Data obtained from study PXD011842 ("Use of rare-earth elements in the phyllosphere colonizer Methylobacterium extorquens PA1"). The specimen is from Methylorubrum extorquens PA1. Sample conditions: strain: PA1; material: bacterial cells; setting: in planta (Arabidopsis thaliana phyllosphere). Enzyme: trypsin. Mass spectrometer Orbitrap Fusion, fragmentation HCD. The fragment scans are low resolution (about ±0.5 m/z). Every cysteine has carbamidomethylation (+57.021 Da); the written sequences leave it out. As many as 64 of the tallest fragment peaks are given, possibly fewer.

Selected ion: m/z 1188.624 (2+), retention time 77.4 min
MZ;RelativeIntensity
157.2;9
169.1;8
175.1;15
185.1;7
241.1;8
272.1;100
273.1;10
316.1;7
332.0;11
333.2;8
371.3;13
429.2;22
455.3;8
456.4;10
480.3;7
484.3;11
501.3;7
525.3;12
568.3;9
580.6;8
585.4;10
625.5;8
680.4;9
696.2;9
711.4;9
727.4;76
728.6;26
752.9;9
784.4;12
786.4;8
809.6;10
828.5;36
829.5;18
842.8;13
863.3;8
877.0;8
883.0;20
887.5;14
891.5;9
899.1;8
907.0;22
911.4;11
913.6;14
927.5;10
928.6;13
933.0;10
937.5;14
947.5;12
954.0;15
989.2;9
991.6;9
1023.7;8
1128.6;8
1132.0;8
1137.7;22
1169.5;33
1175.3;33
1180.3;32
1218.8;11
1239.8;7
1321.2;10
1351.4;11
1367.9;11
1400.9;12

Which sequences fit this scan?
ALLGEEPVSIQAQIVTPENDPR
P(correct): 0.99
Close rivals: none

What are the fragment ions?
  175.1 y1
  272.1 y2
  501.3 y4
  727.4 y6
  828.5 y7
  927.5 y8
  1239.8 y11
  1367.9 y12
  784.4 y14++
  185.1 b2
  484.3 b5
  809.6 b8
  1137.7 b11
  991.6 b10-H2O
  456.4 a5
  585.4 a6
  157.2 a2 or y1-H2O
  829.5 y7 M+1

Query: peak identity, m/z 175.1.
m/z 175.1 is identified as y1, representing the last residue (R), charge 1+.

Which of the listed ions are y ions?
y1, y2, y4, y6, y7, y8, y11, y12 and y14.

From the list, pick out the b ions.
b2, b5, b8 and b11.